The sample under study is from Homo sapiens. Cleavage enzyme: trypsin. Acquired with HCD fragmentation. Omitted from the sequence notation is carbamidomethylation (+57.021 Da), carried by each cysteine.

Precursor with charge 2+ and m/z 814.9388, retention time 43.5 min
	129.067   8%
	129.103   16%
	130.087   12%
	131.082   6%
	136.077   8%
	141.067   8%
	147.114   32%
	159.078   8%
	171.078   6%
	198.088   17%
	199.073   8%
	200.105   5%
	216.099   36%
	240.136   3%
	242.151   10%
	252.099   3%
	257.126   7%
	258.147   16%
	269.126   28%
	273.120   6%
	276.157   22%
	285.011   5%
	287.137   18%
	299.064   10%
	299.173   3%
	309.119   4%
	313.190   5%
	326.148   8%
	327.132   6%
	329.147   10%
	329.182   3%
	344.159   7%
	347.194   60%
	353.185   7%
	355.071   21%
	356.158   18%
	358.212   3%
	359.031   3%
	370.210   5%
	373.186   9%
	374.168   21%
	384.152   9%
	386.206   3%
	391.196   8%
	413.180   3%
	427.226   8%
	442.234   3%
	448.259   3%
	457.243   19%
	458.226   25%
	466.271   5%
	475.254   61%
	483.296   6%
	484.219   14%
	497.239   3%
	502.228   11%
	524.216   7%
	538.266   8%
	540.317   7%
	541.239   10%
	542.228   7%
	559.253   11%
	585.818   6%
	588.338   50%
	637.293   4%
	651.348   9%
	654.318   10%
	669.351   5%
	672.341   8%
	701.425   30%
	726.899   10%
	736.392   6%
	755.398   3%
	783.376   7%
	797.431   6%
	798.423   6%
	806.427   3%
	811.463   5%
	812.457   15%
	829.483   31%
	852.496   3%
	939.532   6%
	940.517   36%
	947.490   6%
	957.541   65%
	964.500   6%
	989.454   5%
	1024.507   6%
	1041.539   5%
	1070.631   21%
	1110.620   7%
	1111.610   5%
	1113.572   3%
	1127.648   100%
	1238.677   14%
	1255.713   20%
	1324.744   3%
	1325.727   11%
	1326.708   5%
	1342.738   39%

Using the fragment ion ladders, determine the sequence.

The precursor appears at m/z 814.9388 with charge 2+; its neutral mass is 1627.863 Da.

y-ion series, C-terminus onward, starting at 19.018 (water plus a proton):
y1 147.114: +128.096 = K
y2 276.157: +129.043 = E
y3 347.194: +71.037 = A
y4 475.254: +128.060 = Q
y5 588.338: +113.084 = L/I
y6 701.425: +113.087 = L/I
y7 829.483: +128.058 = Q
y8 957.541: +128.058 = Q
y9 1070.631: +113.090 = L/I
y10 1127.648: +57.017 = G
y11 1255.713: +128.065 = Q
y12 1342.738: +87.025 = S
Intact peptide (MH+) less the final y ion: 286.13 = a stretch that the mass alone does not identify

b ions read from the N-terminal end; the starting point is a proton (1.007):
b2 159.078: +158.071 = maybe A + S, or G + T; order not shown
b3 287.137: +128.059 = Q
b4 374.168: +87.031 = S
b5 502.228: +128.060 = Q
b6 559.253: +57.025 = G
b7 672.341: +113.088 = L/I
b 1041.539: +369.198 = a stretch that the mass alone does not identify

These singly charged ions give only part of the sequence: [158.071 Da]QSQGLQQLLQAEK. L = Leu or Ile.

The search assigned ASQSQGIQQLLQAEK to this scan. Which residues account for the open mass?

The gap of 158.071 is AS, calculated 158.069.
Its calculated mass is 1627.853 Da, and the precursor gives 1627.863.

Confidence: very high, 99%
Fragment annotation: 1127.65 [y10], 957.54 [y8], 475.25 [y4], 347.19 [y3], 588.34 [y5], 1342.74 [y12], 216.10 [int SQ], 940.52 [y8-NH3], 147.11 [y1], 829.48 [y7], 701.43 [y6], 269.13 [b3-H2O], 458.23 [y4-NH3], 276.16 [y2], 1070.63 [y9], 374.17 [b4], 1255.71 [y11], 457.24 [y4-H2O], 287.14 [b3], 356.16 [b4-H2O], 198.09 [int SQ-H2O], 129.10 [y1-H2O], 258.15 [y2-H2O], 812.46 [y7-NH3], 1238.68 [y11-NH3], 484.22 [b5-H2O], 130.09 [y1-NH3], 559.25 [b6], 502.23 [b5], 242.15 [int IQ], 726.90 [y13-H2O²⁺], 329.15 [int QAE], 541.24 [b6-H2O], 654.32 [b7-H2O], 672.34 [b7], 326.15 [int QSQ-H2O], 141.07 [b2-H2O], 159.08 [b2], 257.13 [int QQ], 1110.62 [y10-NH3], 344.16 [int QSQ], 542.23 [b6-NH3], 131.08 [a2], 483.30 [int IQQL], 273.12 [int SQG], 939.53 [y8-H2O], 1024.51 [b10-NH3], 370.21 [int IQQ], 200.11 [int QA], 1041.54 [b10], 313.19 [int LQA], 329.18 [y3-H2O], 386.21 [int SQGI], 442.23 [int LQAE], 806.43 [precursor-NH3²⁺], 299.17 [int QGI]